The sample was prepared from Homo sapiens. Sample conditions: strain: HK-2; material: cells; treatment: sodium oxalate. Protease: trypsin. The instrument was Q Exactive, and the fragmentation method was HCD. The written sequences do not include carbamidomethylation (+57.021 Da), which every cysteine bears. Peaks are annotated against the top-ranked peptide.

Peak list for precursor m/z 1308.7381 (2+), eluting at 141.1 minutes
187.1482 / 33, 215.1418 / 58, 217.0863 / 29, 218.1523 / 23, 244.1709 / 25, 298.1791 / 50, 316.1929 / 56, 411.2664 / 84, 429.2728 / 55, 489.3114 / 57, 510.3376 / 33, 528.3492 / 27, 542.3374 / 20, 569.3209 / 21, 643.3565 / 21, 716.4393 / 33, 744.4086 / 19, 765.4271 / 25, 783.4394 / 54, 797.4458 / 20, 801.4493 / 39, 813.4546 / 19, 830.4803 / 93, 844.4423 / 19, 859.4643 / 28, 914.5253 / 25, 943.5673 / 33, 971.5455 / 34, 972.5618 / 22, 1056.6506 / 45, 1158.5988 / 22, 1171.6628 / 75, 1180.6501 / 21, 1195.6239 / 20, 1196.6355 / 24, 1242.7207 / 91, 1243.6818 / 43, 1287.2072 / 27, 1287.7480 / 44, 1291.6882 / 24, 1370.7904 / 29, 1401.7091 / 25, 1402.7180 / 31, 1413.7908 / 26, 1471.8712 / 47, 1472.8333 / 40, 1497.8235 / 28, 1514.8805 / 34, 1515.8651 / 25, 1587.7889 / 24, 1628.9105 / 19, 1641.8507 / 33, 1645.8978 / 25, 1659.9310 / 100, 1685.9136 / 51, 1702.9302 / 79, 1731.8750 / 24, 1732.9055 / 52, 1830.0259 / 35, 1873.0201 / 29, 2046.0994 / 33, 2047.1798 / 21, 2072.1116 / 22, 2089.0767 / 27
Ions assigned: {"a2": 187.1482, "b2": 215.1418, "y2": 218.1523, "b3-H2O": 298.1791, "b3": 316.1929, "b4-H2O": 411.2664, "b4": 429.2728, "y5": 489.3114, "b5-H2O": 510.3376, "b5": 528.3492, "b6": 643.3565, "y7": 716.4393, "b7": 744.4086, "b8-H2O": 783.4394, "b8": 801.4493, "y8-NH3": 813.4546, "y8": 830.4803, "b9": 914.5253, "y9": 943.5673, "b10": 971.5455, "y10": 1056.6506, "y11": 1171.6628, "y12": 1242.7207, "y13": 1413.7908, "y14-NH3": 1497.8235, "y14": 1514.8805, "y15-NH3": 1628.9105, "y15": 1645.8978, "y16-NH3": 1685.9136, "y16": 1702.9302, "y18": 1873.0201, "y20-NH3": 2072.1116, "y20": 2089.0767}
Peptide: TLTIVDTGIGMTK(+43.01)ADLINNLGTIAK (45%); alternatively TLTLVDTGIGMTK(+43.01)ADLINNLGTIAK (45%)
Mass alone cannot separate the I and L versions.